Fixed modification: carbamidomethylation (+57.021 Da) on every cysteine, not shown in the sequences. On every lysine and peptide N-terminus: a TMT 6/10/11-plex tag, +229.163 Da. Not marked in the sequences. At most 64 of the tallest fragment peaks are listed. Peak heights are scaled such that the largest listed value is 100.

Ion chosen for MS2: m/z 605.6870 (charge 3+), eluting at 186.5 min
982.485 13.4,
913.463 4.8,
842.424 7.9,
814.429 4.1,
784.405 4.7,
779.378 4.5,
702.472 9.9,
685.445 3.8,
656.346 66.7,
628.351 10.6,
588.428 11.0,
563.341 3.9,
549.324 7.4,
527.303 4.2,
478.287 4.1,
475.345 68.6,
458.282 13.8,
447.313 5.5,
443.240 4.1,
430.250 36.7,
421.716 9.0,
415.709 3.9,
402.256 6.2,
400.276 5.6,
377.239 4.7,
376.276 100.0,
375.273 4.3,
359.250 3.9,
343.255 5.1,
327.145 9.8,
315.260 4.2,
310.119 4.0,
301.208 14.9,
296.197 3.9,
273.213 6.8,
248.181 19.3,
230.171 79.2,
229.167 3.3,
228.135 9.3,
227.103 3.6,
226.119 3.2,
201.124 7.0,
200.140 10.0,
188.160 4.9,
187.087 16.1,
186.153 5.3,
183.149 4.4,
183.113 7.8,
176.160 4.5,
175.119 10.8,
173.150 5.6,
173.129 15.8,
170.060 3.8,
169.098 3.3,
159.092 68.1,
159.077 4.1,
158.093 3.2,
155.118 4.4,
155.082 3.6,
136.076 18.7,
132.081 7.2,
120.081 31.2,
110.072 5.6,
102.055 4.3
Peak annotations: 376.276 (y1), 475.345 (y2), 588.428 (y3), 702.472 (y4), 301.208 (b1), 430.250 (b2), 527.303 (b3), 656.346 (b4), 842.424 (b5), 913.463 (b6), 359.250 (y1-NH3), 685.445 (y4-NH3), 982.485 (b7-H2O), 273.213 (a1), 402.256 (a2), 628.351 (a4), 814.429 (a5), 159.077 (AS internal), 173.129 (SL-CO internal), 183.113 (SL-H2O internal), 200.140 (LN-CO internal), 201.124 (SL internal), 227.103 (EP internal), 228.135 (LN internal), 102.055 (Imm-E), 159.092 (Imm-W), 230.171 (whole tag)
Candidate peptides:
#1 AEPEWASLNLVK	99%
Elemental formula: C78[13C]8H137N17[15N]2O23 | Precursor error: +2.6 ppm | Intensity explained: 69% | Bond coverage: 10 of 11 | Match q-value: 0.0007 | Observed mass: 1814.039 Da

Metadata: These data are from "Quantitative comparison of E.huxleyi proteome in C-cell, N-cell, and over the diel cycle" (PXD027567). Species of origin: Emiliania huxleyi. Proteolysis was carried out with trypsin. MS2 spectra: HCD, acquired on Q Exactive HF.